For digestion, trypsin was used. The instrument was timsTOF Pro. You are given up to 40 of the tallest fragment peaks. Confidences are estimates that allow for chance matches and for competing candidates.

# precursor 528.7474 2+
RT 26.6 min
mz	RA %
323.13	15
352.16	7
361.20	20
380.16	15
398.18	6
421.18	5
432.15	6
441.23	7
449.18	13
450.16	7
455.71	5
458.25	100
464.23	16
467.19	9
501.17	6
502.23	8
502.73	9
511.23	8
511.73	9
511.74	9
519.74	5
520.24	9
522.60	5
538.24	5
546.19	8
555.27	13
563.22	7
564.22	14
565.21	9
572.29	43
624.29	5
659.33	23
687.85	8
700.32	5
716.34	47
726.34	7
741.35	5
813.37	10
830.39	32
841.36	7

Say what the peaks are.
- 361.20: y2
- 458.25: y3
- 572.29: y4
- 659.33: y5
- 716.34: y6
- 830.39: y7
- 464.23: y8(2+)
- 441.23: y3-NH3
- 555.27: y4-NH3
- 813.37: y7-NH3
- 455.71: y8-NH3(2+)
- 323.13: b3-H2O
- 380.16: b4-H2O
- 467.19: b5-H2O
- 519.74: parent-H2O(2+)
- 520.24: parent-NH3(2+)

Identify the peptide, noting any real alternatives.
EPNGSNPWR
Est. probability: 0.99
Other possibilities: nothing close

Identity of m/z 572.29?
The ion observed at m/z 572.29 is y4. It represents the last 4 residues (NPWR), charge 1+.

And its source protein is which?
Superoxide dismutase (F2Y61_13745, A0A5M5ZWD9), residues 153 to 161; the same sequence is also encoded elsewhere (other genes: 3).